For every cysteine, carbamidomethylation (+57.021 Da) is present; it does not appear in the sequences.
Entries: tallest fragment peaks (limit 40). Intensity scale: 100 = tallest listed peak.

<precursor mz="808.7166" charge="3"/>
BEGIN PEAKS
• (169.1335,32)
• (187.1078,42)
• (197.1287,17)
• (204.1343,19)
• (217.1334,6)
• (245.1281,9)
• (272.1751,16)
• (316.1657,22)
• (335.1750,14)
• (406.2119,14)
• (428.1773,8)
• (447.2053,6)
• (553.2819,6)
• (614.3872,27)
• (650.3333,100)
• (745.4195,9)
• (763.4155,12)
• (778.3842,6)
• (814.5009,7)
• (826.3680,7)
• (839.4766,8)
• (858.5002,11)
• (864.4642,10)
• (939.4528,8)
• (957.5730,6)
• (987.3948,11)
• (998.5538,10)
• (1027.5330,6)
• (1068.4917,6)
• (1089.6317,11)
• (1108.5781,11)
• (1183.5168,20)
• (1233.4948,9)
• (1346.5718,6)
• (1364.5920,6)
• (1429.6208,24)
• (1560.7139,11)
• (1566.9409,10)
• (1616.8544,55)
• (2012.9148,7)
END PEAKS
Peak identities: 204.1343 = y2+; 335.1750 = y3+; 406.2119 = y4+; 553.2819 = y5+; 650.3333 = y6+; 763.4155 = y7+; 864.4642 = y8+; 1027.5330 = y9+; 187.1078 = a2+; 316.1657 = internal-PFA; 447.2053 = internal-PFAM
Candidate peptides:
* DVPVFQCHGLEDYTIPFAMGK, probability 0.90
Modifications: only the fixed ones
Molecular formula: C110H162N26O32S2
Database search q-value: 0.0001
Precursor neutral mass: 2423.128 Da

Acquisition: The sample under study is from Schistosoma mansoni. Conditions of this sample: material: esophageal fragment; time: adult, 45 days after mouse infection. Digestion enzyme: trypsin.